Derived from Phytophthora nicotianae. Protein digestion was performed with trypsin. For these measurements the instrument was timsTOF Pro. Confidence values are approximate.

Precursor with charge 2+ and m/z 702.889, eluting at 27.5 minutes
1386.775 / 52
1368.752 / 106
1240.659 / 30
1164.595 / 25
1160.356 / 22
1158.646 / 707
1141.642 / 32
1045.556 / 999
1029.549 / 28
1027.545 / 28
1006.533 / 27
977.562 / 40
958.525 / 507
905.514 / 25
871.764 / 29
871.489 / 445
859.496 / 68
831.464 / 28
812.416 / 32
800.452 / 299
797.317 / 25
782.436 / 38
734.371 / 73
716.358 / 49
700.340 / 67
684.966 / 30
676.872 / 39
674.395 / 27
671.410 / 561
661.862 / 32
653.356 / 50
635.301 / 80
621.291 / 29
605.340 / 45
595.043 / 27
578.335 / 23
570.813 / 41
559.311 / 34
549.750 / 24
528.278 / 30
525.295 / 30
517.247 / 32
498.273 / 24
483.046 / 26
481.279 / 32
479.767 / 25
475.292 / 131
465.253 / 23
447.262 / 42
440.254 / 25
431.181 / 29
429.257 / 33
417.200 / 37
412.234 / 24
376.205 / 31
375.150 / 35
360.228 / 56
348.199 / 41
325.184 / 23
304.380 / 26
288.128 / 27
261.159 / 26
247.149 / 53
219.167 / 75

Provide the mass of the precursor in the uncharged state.
First m/z − 1.00728, then × 2: 1403.763 Da.

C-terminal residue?
That is lysine (K).

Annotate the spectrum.
475.292: y4; 671.410: y6; 800.452: y7; 871.489: y8; 958.525: y9; 479.767: y9++; 1045.556: y10; 1158.646: y11; 653.356: y12++; 247.149: b2; 360.228: b3; 447.262: b4; 605.340: b6; 734.371: b7; 782.436: y7-H2O; 1027.545: y10-H2O; 570.813: y11-H2O++; 429.257: b4-H2O; 716.358: b7-H2O; 1240.659: b12-H2O; 261.159: internal FL; 375.150: internal SSAE

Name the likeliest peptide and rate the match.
{"VFLSSAEPVQSLK": "99%"}

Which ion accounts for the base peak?
At m/z 1045.556: y10, corresponding to the last 10 residues (SSAEPVQSLK), charge 1+.

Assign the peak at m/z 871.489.
The identity of the m/z 871.489 peak is y8: the last 8 residues (AEPVQSLK), charge 1+.